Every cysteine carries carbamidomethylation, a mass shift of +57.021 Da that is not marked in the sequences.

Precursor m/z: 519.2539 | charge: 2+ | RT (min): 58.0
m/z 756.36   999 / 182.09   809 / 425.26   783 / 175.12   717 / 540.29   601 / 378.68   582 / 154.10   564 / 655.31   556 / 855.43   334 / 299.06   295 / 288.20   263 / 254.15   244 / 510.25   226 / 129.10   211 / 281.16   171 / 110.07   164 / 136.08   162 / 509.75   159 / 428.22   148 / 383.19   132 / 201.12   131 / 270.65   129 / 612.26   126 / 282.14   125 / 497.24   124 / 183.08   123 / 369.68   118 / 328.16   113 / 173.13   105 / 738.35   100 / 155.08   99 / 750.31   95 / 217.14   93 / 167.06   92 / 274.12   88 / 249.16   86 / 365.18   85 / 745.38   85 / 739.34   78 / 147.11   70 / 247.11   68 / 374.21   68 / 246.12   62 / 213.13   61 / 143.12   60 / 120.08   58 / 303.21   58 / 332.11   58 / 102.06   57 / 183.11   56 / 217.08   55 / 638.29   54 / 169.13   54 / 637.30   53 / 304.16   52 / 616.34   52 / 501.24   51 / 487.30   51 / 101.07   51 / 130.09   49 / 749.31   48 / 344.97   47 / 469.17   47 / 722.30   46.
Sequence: [-17.0265]-QAVTDDHIR (99%)
Modified residues: cyclisation to pyroglutamate on the N-terminus
Molecular formula: C43H68N14O16
Theoretical neutral mass: 1036.4938 Da
Matched intensity: 64%
Neutral mass: 1036.493 Da
Order not shown by the fragments: Q1-A2
Explained peaks:
m/z 756.36   999 <y6+> / 182.09   809 <none> / 425.26   783 <y3+> / 175.12   717 <y1+> / 540.29   601 <y4+> / 378.68   582 <y6++> / 154.10   564 <none> / 655.31   556 <y5+> / 855.43   334 <y7+> / 299.06   295 <none> / 288.20   263 <y2+> / 254.15   244 <a3+> / 510.25   226 <precursor-H2O++> / 129.10   211 <none> / 281.16   171 <none> / 110.07   164 <imm H> / 136.08   162 <none> / 509.75   159 <none> / 428.22   148 <y7++> / 383.19   132 <b4+> / 201.12   131 <internal VT> / 270.65   129 <y4++> / 612.26   126 <none> / 282.14   125 <b3+> / 497.24   124 <none> / 183.08   123 <b2+> / 369.68   118 <y6-H2O++> / 328.16   113 <y5++> / 173.13   105 <internal VT-CO> / 738.35   100 <y6-H2O+> / 155.08   99 <a2+> / 750.31   95 <b7+> / 217.14   93 <none> / 167.06   92 <none> / 274.12   88 <none> / 249.16   86 <none> / 365.18   85 <b4-H2O+> / 745.38   85 <none> / 739.34   78 <none> / 147.11   70 <none> / 247.11   68 <none> / 374.21   68 <none> / 246.12   62 <none> / 213.13   61 <none> / 143.12   60 <none> / 120.08   58 <none> / 303.21   58 <none> / 332.11   58 <internal TDD> / 102.06   57 <none> / 183.11   56 <internal VT-H2O> / 217.08   55 <internal TD> / 638.29   54 <y5-NH3+> / 169.13   54 <none> / 637.30   53 <y5-H2O+> / 304.16   52 <none> / 616.34   52 <none> / 501.24   51 <none> / 487.30   51 <none> / 101.07   51 <imm Q> / 130.09   49 <none> / 749.31   48 <none> / 344.97   47 <none> / 469.17   47 <internal TDDH> / 722.30   46 <none>.

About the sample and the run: Organism(s): Homo sapiens. Sample details: strain: primary erythroid progenitor (CFU-E) cells; material: whole cell lysate; clinical group: healthy donor; treatment: unstimulated, growth factor deprived; method: label-free LC-MS/MS, Q Exactive. Fragmentation mode: HCD.